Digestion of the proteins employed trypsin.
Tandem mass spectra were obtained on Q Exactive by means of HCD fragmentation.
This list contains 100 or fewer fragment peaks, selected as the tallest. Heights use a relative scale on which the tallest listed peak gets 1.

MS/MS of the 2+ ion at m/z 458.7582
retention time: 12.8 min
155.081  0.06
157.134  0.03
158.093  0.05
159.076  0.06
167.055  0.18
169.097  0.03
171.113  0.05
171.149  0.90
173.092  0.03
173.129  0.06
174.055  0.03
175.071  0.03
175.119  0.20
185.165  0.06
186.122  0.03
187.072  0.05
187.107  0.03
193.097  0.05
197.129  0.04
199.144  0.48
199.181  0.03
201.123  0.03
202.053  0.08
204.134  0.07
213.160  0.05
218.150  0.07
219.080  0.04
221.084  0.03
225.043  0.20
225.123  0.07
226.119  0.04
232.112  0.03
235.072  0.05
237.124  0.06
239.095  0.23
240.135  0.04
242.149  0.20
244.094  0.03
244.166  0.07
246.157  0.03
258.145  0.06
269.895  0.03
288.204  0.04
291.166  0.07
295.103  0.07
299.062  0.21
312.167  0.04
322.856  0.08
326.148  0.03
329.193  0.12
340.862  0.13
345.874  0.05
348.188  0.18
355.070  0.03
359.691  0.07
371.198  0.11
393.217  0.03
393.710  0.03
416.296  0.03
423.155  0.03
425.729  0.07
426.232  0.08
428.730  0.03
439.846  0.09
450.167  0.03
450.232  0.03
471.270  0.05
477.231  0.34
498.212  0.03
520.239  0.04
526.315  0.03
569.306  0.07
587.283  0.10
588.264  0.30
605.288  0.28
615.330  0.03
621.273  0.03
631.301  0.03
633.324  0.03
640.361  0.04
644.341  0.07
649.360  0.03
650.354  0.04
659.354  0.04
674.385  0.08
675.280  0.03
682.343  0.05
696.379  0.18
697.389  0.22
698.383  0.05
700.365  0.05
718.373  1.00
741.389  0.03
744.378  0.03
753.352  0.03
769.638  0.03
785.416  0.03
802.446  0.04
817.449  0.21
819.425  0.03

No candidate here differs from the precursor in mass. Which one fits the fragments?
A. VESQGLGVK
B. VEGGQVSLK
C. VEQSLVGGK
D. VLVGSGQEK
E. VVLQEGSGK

E
Counting the matched b and y ions gives 1 for A, 1 for B, 2 for C, 3 for D and 9 for E.

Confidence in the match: almost certain
Ions assigned:
159.076: int EG-CO
171.149: a2
185.165: int VL-CO
186.122: y2-H2O
187.072: int EG
187.107: y2-NH3
199.144: b2
204.134: y2
213.160: int VL
242.149: int LQ
291.166: y3
348.188: y4
359.691: y7 2+
477.231: y5
587.283: y6-H2O
588.264: y6-NH3
605.288: y6
700.365: y7-H2O
718.373: y7
817.449: y8